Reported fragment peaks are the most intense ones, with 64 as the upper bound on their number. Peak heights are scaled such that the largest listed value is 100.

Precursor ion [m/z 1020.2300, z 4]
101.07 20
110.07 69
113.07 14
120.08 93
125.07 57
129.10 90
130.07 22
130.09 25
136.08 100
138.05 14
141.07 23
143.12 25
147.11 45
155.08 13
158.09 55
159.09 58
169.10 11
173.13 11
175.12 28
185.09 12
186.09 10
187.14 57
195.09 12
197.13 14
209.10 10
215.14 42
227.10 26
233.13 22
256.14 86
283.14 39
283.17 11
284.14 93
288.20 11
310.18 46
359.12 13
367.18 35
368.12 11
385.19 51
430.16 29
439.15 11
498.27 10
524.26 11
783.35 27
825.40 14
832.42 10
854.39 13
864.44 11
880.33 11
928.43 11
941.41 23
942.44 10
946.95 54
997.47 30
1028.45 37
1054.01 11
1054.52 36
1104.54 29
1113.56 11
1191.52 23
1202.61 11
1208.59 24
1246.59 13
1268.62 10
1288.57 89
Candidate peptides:
1. NAPWTLTPEFLAEHRIDFVAHDDIPYSSAGSDDVYK with an M+1 precursor 0.50
2. N[Deamidated]APWTLTPEFLAEHRIDFVAHDDIPYSSAGSDDVYK 0.35
Protein: Choline-phosphate cytidylyltransferase A (PCYT1A, P49585)
Protein positions: 148-183
Organism: Homo sapiens
Measured neutral mass: 4076.891 Da (M+1 peak)
Labelled peaks, assuming the first:
ion	m/z
Imm-H	110.07
Imm-F	120.08
y(1)-H2O+	129.10
y(1)-NH3+	130.09
Imm-Y	136.08
y(1)+	147.11
a(2)+	158.09
Imm-W	159.09
b(2)+	186.09
b(3)+	283.14
y(2)+	310.18
int PWT-H2O	367.18
int HDD	368.12
int PWT	385.19
int PWTL	498.27
y(7)+	783.35
y(8)+	854.39
b(8)-NH3+	864.44
y(9)+	941.41
y(10)+	1028.45
y(11)+	1191.52
y(12)+	1288.57

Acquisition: The specimen is from Homo sapiens. The sample: material: primary fibroblasts; treatment: interleukin 1-beta; extract: cytoplasmic fraction; method: Q Exactive, data-dependent, label-free. The digesting enzyme was trypsin. Fragment ions were generated by HCD.